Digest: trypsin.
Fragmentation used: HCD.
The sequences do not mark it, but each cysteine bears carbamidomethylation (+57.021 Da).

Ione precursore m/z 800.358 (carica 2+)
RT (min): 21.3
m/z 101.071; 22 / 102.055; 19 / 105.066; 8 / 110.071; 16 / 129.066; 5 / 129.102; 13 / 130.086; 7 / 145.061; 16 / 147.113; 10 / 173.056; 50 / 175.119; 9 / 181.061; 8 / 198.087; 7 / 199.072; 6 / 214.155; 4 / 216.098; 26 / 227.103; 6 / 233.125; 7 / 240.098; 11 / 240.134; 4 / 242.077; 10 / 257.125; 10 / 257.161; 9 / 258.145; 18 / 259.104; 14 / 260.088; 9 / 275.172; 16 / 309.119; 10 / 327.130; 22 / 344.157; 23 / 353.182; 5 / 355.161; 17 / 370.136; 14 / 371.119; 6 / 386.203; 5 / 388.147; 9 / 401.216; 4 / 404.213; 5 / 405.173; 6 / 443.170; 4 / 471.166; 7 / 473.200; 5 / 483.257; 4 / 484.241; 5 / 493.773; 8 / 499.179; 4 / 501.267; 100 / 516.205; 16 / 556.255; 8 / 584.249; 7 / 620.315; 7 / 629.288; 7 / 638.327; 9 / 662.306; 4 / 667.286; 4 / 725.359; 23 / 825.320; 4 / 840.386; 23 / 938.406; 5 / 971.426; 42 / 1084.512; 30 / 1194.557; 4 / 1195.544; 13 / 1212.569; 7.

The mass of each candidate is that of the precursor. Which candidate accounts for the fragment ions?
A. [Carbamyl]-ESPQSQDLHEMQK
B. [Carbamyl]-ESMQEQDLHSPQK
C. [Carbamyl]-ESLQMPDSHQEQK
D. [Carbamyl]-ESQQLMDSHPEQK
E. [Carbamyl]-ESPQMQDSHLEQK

D; [Carbamyl]-ESQQLMDSHPEQK. The matched b and y ions number 4 for A, 4 for B, 5 for C, 15 for D and 5 for E.

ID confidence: 99%
Interpreted peaks:
ion	m/z
y1	147.113
y2	275.172
y3	404.213
y4	501.267
y5	638.327
y6	725.359
y7	840.386
y8	971.426
y9	1084.512
y10	1212.569
b1	173.056
b2	260.088
b3	388.147
b4	516.205
b5	629.288
y1-H2O	129.102
y1-NH3	130.086
y2-H2O	257.161
y2-NH3	258.145
y3-H2O	386.203
y4-H2O	483.257
y4-NH3	484.241
y5-H2O	620.315
y10-H2O	1194.557
y10-NH3	1195.544
y11-NH3(2+)	662.306
b2-H2O	242.077
b3-H2O	370.136
b3-NH3	371.119
b4-NH3	499.179
a1	145.061
int(SQ-H2O)	198.087
int(SQ)	216.098
int(PE)	227.103
int(QQ)	257.125
int(SQQ)	344.157
int(PEQ)	355.161
int(MDSH)	471.166
immonium Q	101.071
immonium E	102.055
immonium H	110.071